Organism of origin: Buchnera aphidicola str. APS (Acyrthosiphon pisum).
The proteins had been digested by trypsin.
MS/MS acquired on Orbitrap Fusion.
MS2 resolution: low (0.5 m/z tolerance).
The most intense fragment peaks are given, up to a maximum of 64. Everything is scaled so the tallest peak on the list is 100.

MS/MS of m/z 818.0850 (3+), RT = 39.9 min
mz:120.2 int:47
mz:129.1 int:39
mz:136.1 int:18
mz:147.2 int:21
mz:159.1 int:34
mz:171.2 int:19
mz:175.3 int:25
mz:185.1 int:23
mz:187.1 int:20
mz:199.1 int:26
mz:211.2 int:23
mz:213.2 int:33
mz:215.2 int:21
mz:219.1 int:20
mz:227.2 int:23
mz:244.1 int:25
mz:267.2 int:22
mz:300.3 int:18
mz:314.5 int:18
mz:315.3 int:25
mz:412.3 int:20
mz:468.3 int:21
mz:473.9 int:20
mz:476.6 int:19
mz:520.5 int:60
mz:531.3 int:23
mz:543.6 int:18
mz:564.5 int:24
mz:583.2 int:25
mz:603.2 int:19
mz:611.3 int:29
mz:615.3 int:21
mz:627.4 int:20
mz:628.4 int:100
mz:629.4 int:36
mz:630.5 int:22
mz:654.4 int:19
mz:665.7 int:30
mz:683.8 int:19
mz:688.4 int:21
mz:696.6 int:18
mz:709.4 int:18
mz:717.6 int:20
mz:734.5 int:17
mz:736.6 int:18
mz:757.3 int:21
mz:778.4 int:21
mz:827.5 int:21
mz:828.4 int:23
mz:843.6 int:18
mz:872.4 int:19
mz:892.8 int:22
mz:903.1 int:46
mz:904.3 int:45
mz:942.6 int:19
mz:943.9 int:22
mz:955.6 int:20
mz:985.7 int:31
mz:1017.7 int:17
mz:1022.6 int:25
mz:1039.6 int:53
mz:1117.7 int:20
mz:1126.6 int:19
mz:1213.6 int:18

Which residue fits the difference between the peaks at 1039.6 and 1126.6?
The residue matching the gap of 87.0 is serine (S), residue mass 87.0.

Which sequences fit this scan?
KSEELGLDLVEISPNAEPPVC(cam)R (confidence 0.99)

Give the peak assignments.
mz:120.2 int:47 none
mz:129.1 int:39 none
mz:136.1 int:18 none
mz:147.2 int:21 none
mz:159.1 int:34 none
mz:171.2 int:19 none
mz:175.3 int:25 y1
mz:185.1 int:23 none
mz:187.1 int:20 none
mz:199.1 int:26 b2-NH3
mz:211.2 int:23 none
mz:213.2 int:33 none
mz:215.2 int:21 none
mz:219.1 int:20 none
mz:227.2 int:23 none
mz:244.1 int:25 none
mz:267.2 int:22 none
mz:300.3 int:18 none
mz:314.5 int:18 none
mz:315.3 int:25 none
mz:412.3 int:20 none
mz:468.3 int:21 none
mz:473.9 int:20 none
mz:476.6 int:19 none
mz:520.5 int:60 y9++
mz:531.3 int:23 y4
mz:543.6 int:18 none
mz:564.5 int:24 none
mz:583.2 int:25 none
mz:603.2 int:19 none
mz:611.3 int:29 y5-NH3 or y11-H2O++
mz:615.3 int:21 none
mz:627.4 int:20 b6-NH3
mz:628.4 int:100 y5
mz:629.4 int:36 y5 iso1
mz:630.5 int:22 none
mz:654.4 int:19 none
mz:665.7 int:30 none
mz:683.8 int:19 none
mz:688.4 int:21 none
mz:696.6 int:18 none
mz:709.4 int:18 none
mz:717.6 int:20 none
mz:734.5 int:17 y13++
mz:736.6 int:18 none
mz:757.3 int:21 y6 or b7
mz:778.4 int:21 none
mz:827.5 int:21 none
mz:828.4 int:23 y7
mz:843.6 int:18 none
mz:872.4 int:19 b8
mz:892.8 int:22 none
mz:903.1 int:46 none
mz:904.3 int:45 none
mz:942.6 int:19 y8
mz:943.9 int:22 none
mz:955.6 int:20 none
mz:985.7 int:31 b9
mz:1017.7 int:17 none
mz:1022.6 int:25 y9-NH3
mz:1039.6 int:53 y9
mz:1117.7 int:20 none
mz:1126.6 int:19 y10
mz:1213.6 int:18 b11

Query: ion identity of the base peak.
For m/z 628.4, the assignment is y5: the last 5 residues (PPVCR), charge 1+.

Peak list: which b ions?
b8, b9 and b11.

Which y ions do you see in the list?
y1, y4, y5, y7, y8, y9, y10 and y13.